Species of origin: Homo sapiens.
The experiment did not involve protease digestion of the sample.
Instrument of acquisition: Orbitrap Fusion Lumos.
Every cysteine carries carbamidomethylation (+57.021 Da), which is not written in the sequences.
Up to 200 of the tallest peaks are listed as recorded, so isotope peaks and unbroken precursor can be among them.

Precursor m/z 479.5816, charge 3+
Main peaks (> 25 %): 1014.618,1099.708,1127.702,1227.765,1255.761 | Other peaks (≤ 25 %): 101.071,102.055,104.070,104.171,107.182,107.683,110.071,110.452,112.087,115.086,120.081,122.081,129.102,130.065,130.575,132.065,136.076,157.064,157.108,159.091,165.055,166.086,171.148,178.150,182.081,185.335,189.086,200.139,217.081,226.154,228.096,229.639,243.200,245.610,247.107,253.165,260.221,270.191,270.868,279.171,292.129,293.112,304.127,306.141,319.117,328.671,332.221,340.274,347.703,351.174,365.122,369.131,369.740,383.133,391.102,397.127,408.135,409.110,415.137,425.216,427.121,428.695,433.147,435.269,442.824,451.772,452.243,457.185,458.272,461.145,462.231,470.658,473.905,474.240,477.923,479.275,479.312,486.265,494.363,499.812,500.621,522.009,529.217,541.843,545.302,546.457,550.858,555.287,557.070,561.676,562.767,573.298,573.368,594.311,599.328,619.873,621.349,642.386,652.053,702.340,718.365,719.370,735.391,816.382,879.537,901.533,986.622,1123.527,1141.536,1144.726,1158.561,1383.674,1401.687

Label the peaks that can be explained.
166.09,y1
279.17,y2
435.27,y3
621.35,y4
735.39,y5
270.19,b2
486.27,b4
573.30,b5
702.34,b6
816.38,b7
1158.56,b9
718.37,y5-NH3
253.17,b2-NH3
555.29,b5-H2O
1141.54,b9-NH3
458.27,a4
545.30,a5
473.91,parent-NH3+++
102.06,immonium E
112.09,immonium R-NH3
120.08,immonium F
159.09,immonium W
719.37,y5-NH3 isotope

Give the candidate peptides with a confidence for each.
IRSESENWRIF (near certain)

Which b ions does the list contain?
b2, b4, b5, b6, b7 and b9.

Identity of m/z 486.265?
m/z 486.265 is b4: the first 4 residues (IRSE), charge 1+.

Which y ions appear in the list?
y1, y2, y3, y4 and y5.

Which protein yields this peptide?
GRB10-interacting GYF protein 2 (GIGYF2, Q6Y7W6), residues 197 to 207.